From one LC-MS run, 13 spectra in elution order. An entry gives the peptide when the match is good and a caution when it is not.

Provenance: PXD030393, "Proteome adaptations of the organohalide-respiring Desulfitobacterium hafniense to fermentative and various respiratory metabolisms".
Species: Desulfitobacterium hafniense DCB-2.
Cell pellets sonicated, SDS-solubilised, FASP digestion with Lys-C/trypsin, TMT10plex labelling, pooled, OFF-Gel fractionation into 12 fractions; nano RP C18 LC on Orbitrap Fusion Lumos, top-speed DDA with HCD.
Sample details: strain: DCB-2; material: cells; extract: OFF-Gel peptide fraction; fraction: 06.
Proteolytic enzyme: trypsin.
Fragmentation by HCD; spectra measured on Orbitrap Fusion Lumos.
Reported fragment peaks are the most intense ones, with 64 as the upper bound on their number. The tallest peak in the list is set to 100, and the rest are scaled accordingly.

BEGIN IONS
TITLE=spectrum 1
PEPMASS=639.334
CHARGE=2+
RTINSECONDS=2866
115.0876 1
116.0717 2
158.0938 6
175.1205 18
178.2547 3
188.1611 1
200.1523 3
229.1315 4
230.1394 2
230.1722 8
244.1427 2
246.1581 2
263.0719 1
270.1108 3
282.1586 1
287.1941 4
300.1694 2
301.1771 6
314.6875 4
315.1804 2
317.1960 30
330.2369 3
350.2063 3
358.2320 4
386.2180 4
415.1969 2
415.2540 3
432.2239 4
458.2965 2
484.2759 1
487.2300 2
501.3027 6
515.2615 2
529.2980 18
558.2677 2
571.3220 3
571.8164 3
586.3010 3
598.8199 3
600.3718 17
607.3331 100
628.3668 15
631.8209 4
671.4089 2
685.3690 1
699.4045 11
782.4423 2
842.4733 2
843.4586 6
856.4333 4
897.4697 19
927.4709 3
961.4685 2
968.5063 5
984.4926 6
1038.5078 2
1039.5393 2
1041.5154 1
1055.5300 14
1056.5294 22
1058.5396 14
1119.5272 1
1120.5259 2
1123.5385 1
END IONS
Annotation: 175.1205 (y1), 246.1581 (y2), 317.1960 (y3), 432.2239 (y4), 287.1941 (b1), 358.2320 (b2), 415.2540 (b3), 529.2980 (b4), 628.3668 (b5), 699.4045 (b6), 961.4685 (b8), 158.0938 (y1-NH3), 229.1315 (y2-NH3), 300.1694 (y3-NH3), 415.1969 (y4-NH3), 515.2615 (y5-CH4SO), 586.3010 (y6-CH4SO), 685.3690 (y7-CH4SO), 856.4333 (y9-CH4SO), 927.4709 (y10-CH4SO), 487.2300 (y10-H2O 2+), 782.4423 (b7-CH4SO), 897.4697 (b8-CH4SO), 968.5063 (b9-CH4SO), 1039.5393 (b10-CH4SO), 330.2369 (a2), 501.3027 (a4), 600.3718 (a5), 671.4089 (a6), 607.3331 (parent-CH4SO 2+), 230.1722 (intact tag)
Ranked matches:
- (+229.16)-GAGNVAM(+15.99)DAAR: confident, 99%
PTMs: a TMT 6/10/11-plex tag on the N-terminus and oxidation on M7; Bonds covered: 10 of 10; Residues the ladder does not order: none

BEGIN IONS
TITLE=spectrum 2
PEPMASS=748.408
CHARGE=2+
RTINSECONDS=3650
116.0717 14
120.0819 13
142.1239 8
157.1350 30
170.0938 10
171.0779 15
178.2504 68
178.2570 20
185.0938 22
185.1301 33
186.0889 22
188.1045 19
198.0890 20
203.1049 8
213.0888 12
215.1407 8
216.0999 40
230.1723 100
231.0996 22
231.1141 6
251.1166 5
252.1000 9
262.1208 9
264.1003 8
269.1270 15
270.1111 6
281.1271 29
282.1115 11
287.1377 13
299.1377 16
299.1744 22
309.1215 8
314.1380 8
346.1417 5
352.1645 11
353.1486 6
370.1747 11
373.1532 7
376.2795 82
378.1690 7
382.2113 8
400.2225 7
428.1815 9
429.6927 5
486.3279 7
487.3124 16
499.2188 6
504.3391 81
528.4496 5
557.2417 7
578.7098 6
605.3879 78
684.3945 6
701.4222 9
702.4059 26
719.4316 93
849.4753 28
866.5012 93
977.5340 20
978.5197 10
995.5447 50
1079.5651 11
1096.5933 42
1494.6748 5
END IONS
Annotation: 376.2795 (y1), 504.3391 (y2), 605.3879 (y3), 719.4316 (y4), 866.5012 (y5), 995.5447 (y6), 1096.5933 (y7), 185.1301 (b2), 299.1744 (b3), 400.2225 (b4), 486.3279 (y2-H2O), 487.3124 (y2-NH3), 701.4222 (y4-H2O), 702.4059 (y4-NH3), 849.4753 (y5-NH3), 977.5340 (y6-H2O), 978.5197 (y6-NH3), 1079.5651 (y7-NH3), 382.2113 (b4-H2O), 157.1350 (a2), 185.0938 (TT-H2O internal), 186.0889 (AN internal), 188.1045 (NT-CO internal), 198.0890 (NT-H2O internal), 203.1049 (TT internal), 213.0888 (TE-H2O internal), 216.0999 (NT internal), 231.0996 (TE internal), 262.1208 (FN internal), 269.1270 (ANT-H2O internal), 287.1377 (ANT internal), 378.1690 (TEF internal), 120.0819 (imm. F), 230.1723 (intact tag)
Ranked matches:
- IANTTEFNTQK(+229.16): confident, 99%
PTMs: a TMT 6/10/11-plex tag on K11; Bonds covered: 9 of 10; Organism: Desulfitobacterium hafniense; Residues the ladder does not order: I1-A2

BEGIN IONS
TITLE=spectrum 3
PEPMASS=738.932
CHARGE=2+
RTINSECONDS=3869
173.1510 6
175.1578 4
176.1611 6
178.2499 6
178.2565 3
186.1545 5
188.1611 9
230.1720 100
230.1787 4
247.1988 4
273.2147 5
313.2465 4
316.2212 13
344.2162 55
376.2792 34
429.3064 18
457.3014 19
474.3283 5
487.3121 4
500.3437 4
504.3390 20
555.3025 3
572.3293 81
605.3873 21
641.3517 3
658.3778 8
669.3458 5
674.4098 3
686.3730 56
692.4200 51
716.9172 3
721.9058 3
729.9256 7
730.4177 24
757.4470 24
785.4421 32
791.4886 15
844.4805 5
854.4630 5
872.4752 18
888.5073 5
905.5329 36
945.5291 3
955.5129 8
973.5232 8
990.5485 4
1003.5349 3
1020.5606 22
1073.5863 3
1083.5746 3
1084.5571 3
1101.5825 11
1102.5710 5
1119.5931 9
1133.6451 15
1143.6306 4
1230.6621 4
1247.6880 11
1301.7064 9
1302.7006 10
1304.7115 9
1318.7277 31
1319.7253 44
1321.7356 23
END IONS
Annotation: 376.2792 (y1), 504.3390 (y2), 605.3873 (y3), 692.4200 (y4), 791.4886 (y5), 905.5329 (y6), 1020.5606 (y7), 1133.6451 (y8), 344.2162 (b1), 457.3014 (b2), 572.3293 (b3), 686.3730 (b4), 785.4421 (b5), 872.4752 (b6), 973.5232 (b7), 1101.5825 (b8), 487.3121 (y2-NH3), 674.4098 (y4-H2O), 888.5073 (y6-NH3), 1003.5349 (y7-NH3), 555.3025 (b3-NH3), 669.3458 (b4-NH3), 854.4630 (b6-H2O), 955.5129 (b7-H2O), 1083.5746 (b8-H2O), 1084.5571 (b8-NH3), 316.2212 (a1), 429.3064 (a2), 658.3778 (a4), 757.4470 (a5), 844.4805 (a6), 945.5291 (a7), 1073.5863 (a8), 729.9256 (parent-H2O 2+), 730.4177 (parent-NH3 2+), 230.1720 (intact tag)
Ranked matches:
- (+229.16)-NLDNVSTQK(+229.16): confident, 99%
PTMs: a TMT 6/10/11-plex tag on the N-terminus and a TMT 6/10/11-plex tag on K9; Bonds covered: 8 of 8; Organism: Desulfitobacterium hafniense; Residues the ladder does not order: none

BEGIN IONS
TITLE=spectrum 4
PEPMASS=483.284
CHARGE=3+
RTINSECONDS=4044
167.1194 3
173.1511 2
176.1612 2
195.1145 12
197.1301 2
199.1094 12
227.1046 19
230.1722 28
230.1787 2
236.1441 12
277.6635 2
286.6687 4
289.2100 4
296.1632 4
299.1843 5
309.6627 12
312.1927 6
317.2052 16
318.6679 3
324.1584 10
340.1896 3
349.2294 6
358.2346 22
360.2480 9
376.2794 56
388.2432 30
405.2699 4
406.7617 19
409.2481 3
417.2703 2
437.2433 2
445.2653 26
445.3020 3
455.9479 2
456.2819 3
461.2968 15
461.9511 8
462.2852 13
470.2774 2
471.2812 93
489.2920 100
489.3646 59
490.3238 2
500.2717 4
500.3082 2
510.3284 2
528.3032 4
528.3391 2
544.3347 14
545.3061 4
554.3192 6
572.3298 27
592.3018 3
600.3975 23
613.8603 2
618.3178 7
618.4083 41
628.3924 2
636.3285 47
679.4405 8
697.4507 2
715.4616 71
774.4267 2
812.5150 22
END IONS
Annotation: 376.2794 (y1), 489.3646 (y2), 618.4083 (y3), 715.4616 (y4), 358.2346 (y4 2+), 812.5150 (y5), 406.7617 (y5 2+), 317.2052 (b1), 388.2432 (b2), 489.2920 (b3), 636.3285 (b4), 600.3975 (y3-H2O), 697.4507 (y4-H2O), 349.2294 (y4-H2O 2+), 471.2812 (b3-H2O), 572.3298 (b4-CH4SO), 618.3178 (b4-H2O), 289.2100 (a1), 360.2480 (a2), 461.2968 (a3), 461.9511 (parent-CH4SO 3+), 167.1194 (PP-CO internal), 195.1145 (PP internal), 199.1094 (PE-CO internal), 227.1046 (PE internal), 324.1584 (PPE internal), 340.1896 (PEI internal), 437.2433 (PPEI internal), 230.1722 (intact tag), 462.2852 (parent-CH4SO 3+ iso1)
Ranked matches:
- (+229.16)-SATM(+15.99)PPEIK(+229.16): confident, 99%
PTMs: a TMT 6/10/11-plex tag on the N-terminus, oxidation on M4 and a TMT 6/10/11-plex tag on K9; Bonds covered: 8 of 8; Organism: Desulfitobacterium hafniense; Residues the ladder does not order: none

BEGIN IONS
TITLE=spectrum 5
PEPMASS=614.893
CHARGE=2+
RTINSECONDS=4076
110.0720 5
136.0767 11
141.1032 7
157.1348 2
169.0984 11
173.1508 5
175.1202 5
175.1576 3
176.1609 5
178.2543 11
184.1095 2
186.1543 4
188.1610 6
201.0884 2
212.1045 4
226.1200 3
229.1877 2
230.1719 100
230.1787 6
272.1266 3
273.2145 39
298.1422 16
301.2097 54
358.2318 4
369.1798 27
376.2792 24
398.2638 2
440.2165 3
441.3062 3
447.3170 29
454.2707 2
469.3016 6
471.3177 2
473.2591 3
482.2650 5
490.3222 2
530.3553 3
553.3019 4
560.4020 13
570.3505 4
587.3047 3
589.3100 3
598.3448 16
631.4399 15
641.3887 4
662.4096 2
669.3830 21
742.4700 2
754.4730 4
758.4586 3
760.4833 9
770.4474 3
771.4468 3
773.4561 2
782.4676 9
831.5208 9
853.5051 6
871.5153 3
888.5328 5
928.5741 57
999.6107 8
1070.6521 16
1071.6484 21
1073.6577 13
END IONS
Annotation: 376.2792 (y1), 447.3170 (y2), 560.4020 (y3), 631.4399 (y4), 760.4833 (y5), 831.5208 (y6), 928.5741 (y7), 301.2097 (b1), 398.2638 (b2), 469.3016 (b3), 598.3448 (b4), 669.3830 (b5), 782.4676 (b6), 853.5051 (b7), 273.2145 (a1), 441.3062 (a3), 570.3505 (a4), 641.3887 (a5), 754.4730 (a6), 141.1032 (PA-CO internal), 169.0984 (PA internal), 201.0884 (AQ(+0.98) internal), 272.1266 (AQ(+0.98)A internal), 298.1422 (PAQ(+0.98) internal), 369.1798 (PAQ(+0.98)A internal), 482.2650 (PAQ(+0.98)AI internal), 553.3019 (PAQ(+0.98)AIA internal), 230.1719 (intact tag)
Ranked matches:
- (+229.16)-APAQ(+0.98)AIAK(+229.16): confident, 99%
PTMs: a TMT 6/10/11-plex tag on the N-terminus, deamidation on Q4 and a TMT 6/10/11-plex tag on K8; Bonds covered: 7 of 7; Organism: Desulfitobacterium hafniense; Residues the ladder does not order: none

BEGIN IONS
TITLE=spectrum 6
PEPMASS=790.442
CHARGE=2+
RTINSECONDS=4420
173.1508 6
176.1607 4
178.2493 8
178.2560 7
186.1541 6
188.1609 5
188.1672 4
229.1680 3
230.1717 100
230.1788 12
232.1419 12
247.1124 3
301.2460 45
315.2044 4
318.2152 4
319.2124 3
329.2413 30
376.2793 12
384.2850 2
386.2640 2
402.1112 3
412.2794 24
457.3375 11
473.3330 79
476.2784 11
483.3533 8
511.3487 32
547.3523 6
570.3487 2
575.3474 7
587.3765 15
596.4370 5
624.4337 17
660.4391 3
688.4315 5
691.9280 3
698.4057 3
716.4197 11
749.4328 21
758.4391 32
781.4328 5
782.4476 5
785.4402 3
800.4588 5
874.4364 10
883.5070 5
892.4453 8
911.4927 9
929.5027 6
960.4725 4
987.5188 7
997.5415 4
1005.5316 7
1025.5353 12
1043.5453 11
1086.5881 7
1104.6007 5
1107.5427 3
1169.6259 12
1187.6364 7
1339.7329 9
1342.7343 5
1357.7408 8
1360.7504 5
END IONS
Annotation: -
Ranked matches: unknown

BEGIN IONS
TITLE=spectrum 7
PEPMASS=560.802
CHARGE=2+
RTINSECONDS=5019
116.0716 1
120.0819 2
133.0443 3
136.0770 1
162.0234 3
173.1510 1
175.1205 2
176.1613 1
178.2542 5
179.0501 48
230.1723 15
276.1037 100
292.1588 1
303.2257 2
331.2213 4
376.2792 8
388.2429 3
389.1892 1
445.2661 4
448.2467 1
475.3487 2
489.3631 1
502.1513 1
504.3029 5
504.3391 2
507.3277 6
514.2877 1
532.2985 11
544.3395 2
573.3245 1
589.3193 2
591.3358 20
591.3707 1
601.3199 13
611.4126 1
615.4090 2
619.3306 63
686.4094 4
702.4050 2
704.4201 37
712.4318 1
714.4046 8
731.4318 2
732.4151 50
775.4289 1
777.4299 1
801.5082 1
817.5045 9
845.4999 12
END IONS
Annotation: 179.0501 (y1), 276.1037 (y2), 389.1892 (y3), 331.2213 (b1), 388.2429 (b2), 445.2661 (b3), 532.2985 (b4), 619.3306 (b5), 732.4151 (b6), 845.4999 (b7), 514.2877 (b4-H2O), 601.3199 (b5-H2O), 714.4046 (b6-H2O), 303.2257 (a1), 504.3029 (a4), 591.3358 (a5), 704.4201 (a6), 817.5045 (a7), 133.0443 (imm. C(cam)), 230.1723 (intact tag)
Ranked matches:
- (+229.16)-TGGSSLLPC(+57.02): confident, 99%
PTMs: a TMT 6/10/11-plex tag on the N-terminus and carbamidomethylation on C9; Bonds covered: 8 of 8; Organism: Desulfitobacterium hafniense; Residues the ladder does not order: none

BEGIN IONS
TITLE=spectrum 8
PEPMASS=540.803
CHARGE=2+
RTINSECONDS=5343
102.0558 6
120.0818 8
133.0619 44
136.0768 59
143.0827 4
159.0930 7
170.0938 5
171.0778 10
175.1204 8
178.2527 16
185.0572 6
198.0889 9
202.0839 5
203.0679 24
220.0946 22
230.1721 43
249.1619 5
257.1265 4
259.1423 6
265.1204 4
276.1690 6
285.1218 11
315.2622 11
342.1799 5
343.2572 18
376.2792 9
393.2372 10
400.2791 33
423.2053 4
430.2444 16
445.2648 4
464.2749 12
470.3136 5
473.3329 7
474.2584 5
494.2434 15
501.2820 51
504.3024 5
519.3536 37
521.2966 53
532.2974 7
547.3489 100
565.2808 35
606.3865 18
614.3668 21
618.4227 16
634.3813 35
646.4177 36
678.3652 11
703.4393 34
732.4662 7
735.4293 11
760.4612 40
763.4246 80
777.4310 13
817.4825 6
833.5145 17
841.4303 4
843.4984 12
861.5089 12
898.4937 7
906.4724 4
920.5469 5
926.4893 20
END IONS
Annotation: 133.0619 (y1), 220.0946 (y2), 343.2572 (b1), 400.2791 (b2), 547.3489 (b3), 646.4177 (b4), 703.4393 (b5), 760.4612 (b6), 861.5089 (b7), 202.0839 (y2-H2O), 203.0679 (y2-NH3), 843.4984 (b7-H2O), 315.2622 (a1), 519.3536 (a3), 618.4227 (a4), 732.4662 (a6), 833.5145 (a7), 120.0818 (imm. F), 230.1721 (intact tag)
Ranked matches:
- (+229.16)-LGFVGGTSN: confident, 99%
PTMs: a TMT 6/10/11-plex tag on the N-terminus; Bonds covered: 8 of 8; Organism: Desulfitobacterium hafniense; Residues the ladder does not order: none

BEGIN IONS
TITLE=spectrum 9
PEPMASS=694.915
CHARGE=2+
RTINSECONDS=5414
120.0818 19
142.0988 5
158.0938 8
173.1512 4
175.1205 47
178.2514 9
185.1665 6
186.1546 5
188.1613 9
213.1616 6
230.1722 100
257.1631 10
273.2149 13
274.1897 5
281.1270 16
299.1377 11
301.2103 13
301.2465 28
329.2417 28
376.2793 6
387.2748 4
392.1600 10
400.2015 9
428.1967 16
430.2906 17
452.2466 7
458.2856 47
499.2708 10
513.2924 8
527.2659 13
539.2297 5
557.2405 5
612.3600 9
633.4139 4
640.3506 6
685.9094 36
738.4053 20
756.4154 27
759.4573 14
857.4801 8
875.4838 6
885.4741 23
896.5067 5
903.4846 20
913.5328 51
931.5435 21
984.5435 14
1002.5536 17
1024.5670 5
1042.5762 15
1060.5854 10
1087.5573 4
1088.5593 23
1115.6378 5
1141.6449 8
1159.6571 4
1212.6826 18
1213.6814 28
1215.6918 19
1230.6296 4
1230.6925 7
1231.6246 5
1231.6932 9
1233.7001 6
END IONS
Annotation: 175.1205 (y1), 274.1897 (y2), 387.2748 (y3), 633.4139 (y5), 931.5435 (y8), 1060.5854 (y9), 329.2417 (b1), 458.2856 (b2), 756.4154 (b5), 903.4846 (b6), 1002.5536 (b7), 1115.6378 (b8), 158.0938 (y1-NH3), 257.1631 (y2-NH3), 1042.5762 (y9-H2O), 738.4053 (b5-H2O), 885.4741 (b6-H2O), 984.5435 (b7-H2O), 301.2465 (a1), 430.2906 (a2), 875.4838 (a6), 685.9094 (parent-H2O 2+), 185.1665 (VI-CO internal), 213.1616 (VI internal), 299.1377 (P(+15.99)GQ internal), 120.0818 (imm. F), 230.1722 (intact tag)
Ranked matches:
- (+229.16)-VEP(+15.99)GQFVIVR: tentative, 55%

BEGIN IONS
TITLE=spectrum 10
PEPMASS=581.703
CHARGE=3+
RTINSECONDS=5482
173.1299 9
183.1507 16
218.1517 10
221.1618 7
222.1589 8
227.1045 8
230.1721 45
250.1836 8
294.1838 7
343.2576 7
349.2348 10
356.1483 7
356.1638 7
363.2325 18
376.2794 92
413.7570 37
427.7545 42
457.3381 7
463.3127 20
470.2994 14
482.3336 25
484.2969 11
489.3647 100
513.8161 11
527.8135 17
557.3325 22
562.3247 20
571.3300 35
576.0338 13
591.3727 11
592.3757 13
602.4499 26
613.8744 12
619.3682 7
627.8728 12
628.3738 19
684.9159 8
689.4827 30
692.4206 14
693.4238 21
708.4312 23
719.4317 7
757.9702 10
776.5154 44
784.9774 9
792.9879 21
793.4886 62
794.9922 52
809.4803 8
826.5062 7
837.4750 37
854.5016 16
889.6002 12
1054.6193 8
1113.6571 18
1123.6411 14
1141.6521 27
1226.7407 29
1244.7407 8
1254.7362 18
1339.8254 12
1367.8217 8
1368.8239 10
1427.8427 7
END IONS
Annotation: 376.2794 (y1), 489.3647 (y2), 602.4499 (y3), 689.4827 (y4), 776.5154 (y5), 889.6002 (y6), 1244.7407 (y9), 343.2576 (b1), 250.1836 (b2 2+), 363.2325 (b4 2+), 854.5016 (b5), 427.7545 (b5 2+), 484.2969 (b6 2+), 1054.6193 (b7), 527.8135 (b7 2+), 1141.6521 (b8), 571.3300 (b8 2+), 1254.7362 (b9), 627.8728 (b9 2+), 1367.8217 (b10), 1226.7407 (y9-H2O), 613.8744 (y9-H2O 2+), 482.3336 (b2-NH3), 708.4312 (b4-NH3), 837.4750 (b5-NH3), 1123.6411 (b8-H2O), 562.3247 (b8-H2O 2+), 826.5062 (a5), 1113.6571 (a8), 1339.8254 (a10), 227.1045 (PE internal), 356.1483 (PEE internal), 230.1721 (intact tag), 628.3738 (b9 2+ iso1), 1368.8239 (b10 iso1)
Ranked matches:
- (+229.16)-LRPEEISSIIK(+229.16): confident, 99%
PTMs: a TMT 6/10/11-plex tag on the N-terminus and a TMT 6/10/11-plex tag on K11; Bonds covered: 9 of 10; Organism: Desulfitobacterium hafniense; Residues the ladder does not order: P3-E4

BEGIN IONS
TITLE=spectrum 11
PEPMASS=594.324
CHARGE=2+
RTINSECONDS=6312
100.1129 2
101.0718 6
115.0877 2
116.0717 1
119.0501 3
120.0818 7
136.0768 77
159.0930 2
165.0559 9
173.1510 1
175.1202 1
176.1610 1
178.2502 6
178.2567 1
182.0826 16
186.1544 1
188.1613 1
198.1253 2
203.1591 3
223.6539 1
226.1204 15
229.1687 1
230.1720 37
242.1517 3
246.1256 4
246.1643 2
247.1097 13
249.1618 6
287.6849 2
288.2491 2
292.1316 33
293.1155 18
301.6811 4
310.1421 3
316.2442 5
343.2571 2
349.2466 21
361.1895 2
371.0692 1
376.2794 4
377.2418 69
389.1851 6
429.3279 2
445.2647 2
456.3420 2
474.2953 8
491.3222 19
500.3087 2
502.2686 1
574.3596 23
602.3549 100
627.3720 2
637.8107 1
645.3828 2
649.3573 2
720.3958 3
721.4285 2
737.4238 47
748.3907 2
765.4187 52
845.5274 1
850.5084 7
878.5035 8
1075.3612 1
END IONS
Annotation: 182.0826 (y1), 310.1421 (y2), 377.2418 (b1), 474.2953 (b2), 602.3549 (b3), 765.4187 (b4), 878.5035 (b5), 292.1316 (y2-H2O), 293.1155 (y2-NH3), 748.3907 (b4-NH3), 349.2466 (a1), 574.3596 (a3), 737.4238 (a4), 850.5084 (a5), 198.1253 (PQ-CO internal), 226.1204 (PQ internal), 242.1517 (LQ internal), 389.1851 (PQY internal), 502.2686 (PQYL internal), 101.0718 (imm. Q), 120.0818 (imm. F), 136.0768 (imm. Y), 230.1720 (intact tag)
Ranked matches:
- (+229.16)-FPQYLQY: confident, 99%
PTMs: a TMT 6/10/11-plex tag on the N-terminus; Bonds covered: 6 of 6; Organism: Bos taurus; Residues the ladder does not order: none

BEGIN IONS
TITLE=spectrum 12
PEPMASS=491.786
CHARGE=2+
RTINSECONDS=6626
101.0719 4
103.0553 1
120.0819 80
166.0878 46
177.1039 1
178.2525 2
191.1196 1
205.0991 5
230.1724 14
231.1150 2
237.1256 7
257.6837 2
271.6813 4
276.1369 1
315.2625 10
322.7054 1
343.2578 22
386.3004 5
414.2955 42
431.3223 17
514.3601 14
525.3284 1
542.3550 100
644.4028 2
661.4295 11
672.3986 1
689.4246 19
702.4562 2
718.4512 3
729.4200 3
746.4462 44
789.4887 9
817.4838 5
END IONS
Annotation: 166.0878 (y1), 237.1256 (y2), 343.2578 (b1), 414.2955 (b2), 542.3550 (b3), 689.4246 (b4), 746.4462 (b5), 817.4838 (b6), 276.1369 (y3-H2O), 525.3284 (b3-NH3), 672.3986 (b4-NH3), 729.4200 (b5-NH3), 315.2625 (a1), 386.3004 (a2), 514.3601 (a3), 661.4295 (a4), 718.4512 (a5), 789.4887 (a6), 177.1039 (FG-CO internal), 205.0991 (FG internal), 101.0719 (imm. Q), 120.0819 (imm. F), 230.1724 (intact tag)
Ranked matches:
- (+229.16)-LAQFGAF: confident, 99%
PTMs: a TMT 6/10/11-plex tag on the N-terminus; Bonds covered: 6 of 6; Organism: Desulfitobacterium hafniense; Residues the ladder does not order: none

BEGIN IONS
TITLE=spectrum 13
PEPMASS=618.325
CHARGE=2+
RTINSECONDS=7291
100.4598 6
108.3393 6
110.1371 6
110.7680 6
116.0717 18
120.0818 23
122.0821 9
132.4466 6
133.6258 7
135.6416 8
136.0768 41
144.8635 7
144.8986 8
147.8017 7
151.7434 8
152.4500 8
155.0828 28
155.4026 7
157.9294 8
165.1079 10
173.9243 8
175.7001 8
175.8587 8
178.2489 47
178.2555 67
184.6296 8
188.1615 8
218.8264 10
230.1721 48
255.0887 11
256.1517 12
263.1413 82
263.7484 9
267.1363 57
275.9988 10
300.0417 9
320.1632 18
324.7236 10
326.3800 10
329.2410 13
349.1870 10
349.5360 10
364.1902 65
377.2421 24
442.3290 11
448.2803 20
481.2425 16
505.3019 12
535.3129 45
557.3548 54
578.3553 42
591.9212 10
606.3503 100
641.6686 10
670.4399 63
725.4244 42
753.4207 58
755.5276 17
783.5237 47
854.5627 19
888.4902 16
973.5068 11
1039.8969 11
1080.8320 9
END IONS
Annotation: 263.1413 (y2), 320.1632 (y3), 377.2421 (b1), 448.2803 (b2), 535.3129 (b3), 606.3503 (b4), 753.4207 (b5), 973.5068 (b7), 578.3553 (a4), 725.4244 (a5), 120.0818 (imm. F), 136.0768 (imm. Y), 230.1721 (intact tag)
Ranked matches:
- (+229.16)-FASAFYGPF: confident, 99%
PTMs: a TMT 6/10/11-plex tag on the N-terminus; Bonds covered: 7 of 8; Organism: Desulfitobacterium hafniense; Residues the ladder does not order: P8-F9